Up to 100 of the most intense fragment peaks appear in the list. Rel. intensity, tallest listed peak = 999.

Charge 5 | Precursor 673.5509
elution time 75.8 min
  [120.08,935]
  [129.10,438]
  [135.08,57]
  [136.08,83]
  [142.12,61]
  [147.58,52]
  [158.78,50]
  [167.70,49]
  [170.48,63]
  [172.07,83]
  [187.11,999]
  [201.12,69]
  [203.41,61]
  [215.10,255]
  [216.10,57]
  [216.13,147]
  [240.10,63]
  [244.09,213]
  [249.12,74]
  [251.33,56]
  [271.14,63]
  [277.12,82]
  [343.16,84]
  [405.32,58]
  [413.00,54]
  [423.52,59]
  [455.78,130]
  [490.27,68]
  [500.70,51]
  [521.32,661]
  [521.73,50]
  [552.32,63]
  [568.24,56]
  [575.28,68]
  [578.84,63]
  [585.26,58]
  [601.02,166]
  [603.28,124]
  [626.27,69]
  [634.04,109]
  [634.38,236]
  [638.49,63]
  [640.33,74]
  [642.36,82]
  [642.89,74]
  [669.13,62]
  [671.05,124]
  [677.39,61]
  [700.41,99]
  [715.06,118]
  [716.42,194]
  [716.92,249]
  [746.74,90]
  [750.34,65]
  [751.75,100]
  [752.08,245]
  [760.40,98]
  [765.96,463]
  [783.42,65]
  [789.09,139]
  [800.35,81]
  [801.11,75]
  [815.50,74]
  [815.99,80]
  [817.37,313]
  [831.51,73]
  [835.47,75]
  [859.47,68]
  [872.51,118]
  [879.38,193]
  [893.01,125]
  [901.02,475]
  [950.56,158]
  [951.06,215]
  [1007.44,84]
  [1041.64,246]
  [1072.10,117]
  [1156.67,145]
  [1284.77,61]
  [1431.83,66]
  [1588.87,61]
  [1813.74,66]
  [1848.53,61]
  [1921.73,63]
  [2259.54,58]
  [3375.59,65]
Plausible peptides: {"DVSKNGSEFEQNEVGNVVFKDPIAREKSKL": 0.90}
Modified residues: none
Formula: C146H235N41O50
Error: +2.2 ppm
Backbone bonds with an ion: 13 of 29
Order not shown by the fragments: D1-V2, S3-E8, F9-Q11, N12-E13, P22-I23, A24-L30
Annotation: 120.08 immonium F | 172.07 int(NG) | 187.11 a2 | 215.10 b2 | 216.10 int(NE-CO) | 216.13 int(SK) | 244.09 int(NE) | 249.12 int(EF-CO) | 271.14 int(VGN) | 277.12 int(EF) | 343.16 int(NEV) | 490.27 int(VFKD) | 521.32 y9++ | 578.84 y10++ | 601.02 y16+++ | 634.04 y17+++ | 634.38 y11-NH3++ | 642.89 y11++ | 715.06 y19+++ | 716.42 y12++ | 716.92 y12++ isotope | 765.96 y13++ | 800.35 b8-NH3 | 815.50 y14++ | 817.37 b8 | 831.51 y7 | 872.51 y15++ | 901.02 y16++ | 950.56 y17++ | 951.06 y17++ isotope | 1041.64 y9 | 1072.10 y19++ | 1156.67 y10 | 1284.77 y11 | 1431.83 y12

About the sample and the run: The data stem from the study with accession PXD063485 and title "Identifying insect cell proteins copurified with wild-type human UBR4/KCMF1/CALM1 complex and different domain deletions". This sample is of Trichoplusia ni origin. The sample: strain: High Five cells; material: purified recombinant human UBR4/KCMF1/CALM1 complex with copurified insect proteins; extract: HisTrap affinity and size-exclusion purification. Protease: Asp-N. Instrument: Orbitrap Exploris 480; fragmentation: HCD.